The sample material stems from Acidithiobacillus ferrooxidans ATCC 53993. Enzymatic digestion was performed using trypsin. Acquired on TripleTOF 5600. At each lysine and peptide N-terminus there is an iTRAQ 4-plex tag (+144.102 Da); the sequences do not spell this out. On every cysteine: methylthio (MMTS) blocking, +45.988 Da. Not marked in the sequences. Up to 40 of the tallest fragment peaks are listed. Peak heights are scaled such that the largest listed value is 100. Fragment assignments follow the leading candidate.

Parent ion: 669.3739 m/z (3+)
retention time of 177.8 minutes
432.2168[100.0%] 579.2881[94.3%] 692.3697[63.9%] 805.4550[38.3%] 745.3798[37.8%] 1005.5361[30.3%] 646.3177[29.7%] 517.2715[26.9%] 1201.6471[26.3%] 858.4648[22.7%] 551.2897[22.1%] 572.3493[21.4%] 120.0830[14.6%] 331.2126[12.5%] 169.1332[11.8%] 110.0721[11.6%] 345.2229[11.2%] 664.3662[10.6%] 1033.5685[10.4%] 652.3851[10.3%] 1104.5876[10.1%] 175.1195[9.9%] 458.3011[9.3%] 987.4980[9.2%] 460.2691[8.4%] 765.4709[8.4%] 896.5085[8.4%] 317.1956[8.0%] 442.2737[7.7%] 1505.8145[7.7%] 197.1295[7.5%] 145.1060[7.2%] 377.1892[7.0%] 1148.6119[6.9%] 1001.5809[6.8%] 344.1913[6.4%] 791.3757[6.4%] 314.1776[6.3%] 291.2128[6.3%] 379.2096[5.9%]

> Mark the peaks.
175.1195 → y(1) +R
331.2126 → y(3) +GV
517.2715 → y(5) +GE
646.3177 → y(6) +E
745.3798 → y(7) +V
858.4648 → y(8) +L
1005.5361 → y(9) +F
1104.5876 → y(10) +V
1201.6471 → y(11) +P
317.1956 → b(2) +AT
432.2168 → b(3) +D
579.2881 → b(4) +F
692.3697 → b(5) +I
805.4550 → b(6) +L
1001.5809 → b(8) +PV
314.1776 → y(3)-NH3
551.2897 → a(4)
169.1332 → internal-PV-CO
197.1295 → internal-PV
120.0830 → imm. F

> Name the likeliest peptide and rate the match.
ATDFILPVFLVEGEGVR
Match probability: 99%